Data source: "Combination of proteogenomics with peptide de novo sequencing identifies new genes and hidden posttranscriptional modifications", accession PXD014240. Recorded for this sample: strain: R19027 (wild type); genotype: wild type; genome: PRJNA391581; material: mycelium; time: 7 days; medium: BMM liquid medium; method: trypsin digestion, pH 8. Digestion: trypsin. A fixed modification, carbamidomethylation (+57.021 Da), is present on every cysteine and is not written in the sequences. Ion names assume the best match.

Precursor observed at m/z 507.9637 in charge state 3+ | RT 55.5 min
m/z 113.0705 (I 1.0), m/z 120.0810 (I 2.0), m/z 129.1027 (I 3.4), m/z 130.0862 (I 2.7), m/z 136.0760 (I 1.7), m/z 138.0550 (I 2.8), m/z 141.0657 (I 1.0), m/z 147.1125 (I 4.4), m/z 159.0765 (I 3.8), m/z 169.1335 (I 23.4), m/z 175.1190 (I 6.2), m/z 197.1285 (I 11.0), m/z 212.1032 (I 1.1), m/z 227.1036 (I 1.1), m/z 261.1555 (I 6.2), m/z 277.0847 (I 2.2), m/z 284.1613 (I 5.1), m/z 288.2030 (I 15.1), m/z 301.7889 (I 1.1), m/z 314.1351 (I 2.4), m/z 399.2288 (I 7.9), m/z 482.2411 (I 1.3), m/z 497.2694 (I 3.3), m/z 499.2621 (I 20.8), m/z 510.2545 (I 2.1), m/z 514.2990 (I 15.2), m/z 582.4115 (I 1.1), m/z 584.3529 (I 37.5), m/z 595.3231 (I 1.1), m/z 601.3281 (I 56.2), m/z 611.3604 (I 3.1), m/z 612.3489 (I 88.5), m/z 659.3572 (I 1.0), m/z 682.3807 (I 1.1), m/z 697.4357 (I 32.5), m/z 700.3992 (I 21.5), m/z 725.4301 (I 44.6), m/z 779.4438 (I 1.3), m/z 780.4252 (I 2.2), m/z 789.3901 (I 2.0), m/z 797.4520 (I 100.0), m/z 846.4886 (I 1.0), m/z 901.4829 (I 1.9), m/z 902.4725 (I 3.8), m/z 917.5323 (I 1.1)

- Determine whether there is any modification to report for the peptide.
  The answer is no.

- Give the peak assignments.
  y1 +R = 175.1190 | y2 +I = 288.2030 | y4 +PE = 514.2990 | y5 +S = 601.3281 | y6 +V = 700.3992 | y7 +P = 797.4520 | y7²⁺ = 399.2288 | b5 = 499.2621 | b6 +I = 612.3489 | b7 +I = 725.4301 | y4-NH3 = 497.2694 | y7-H2O = 779.4438 | y7-NH3 = 780.4252 | b5-NH3 = 482.2411 | b6-NH3 = 595.3231 | a6 = 584.3529 | a7 = 697.4357 | int PV-CO = 169.1335 | int PV = 197.1285 | int PE = 227.1036 | int PVS = 284.1613 | int SPE = 314.1351 | int PVSPE = 510.2545

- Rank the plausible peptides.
  DRAVGIIPVSPEIR
Conf.: secure, 99%

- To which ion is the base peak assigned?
  m/z 797.4520 is due to y7, that is, the last 7 residues (PVSPEIR), charge 1+.

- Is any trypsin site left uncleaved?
  1: after R2.

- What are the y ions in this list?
  y1, y2, y4, y5, y6 and y7.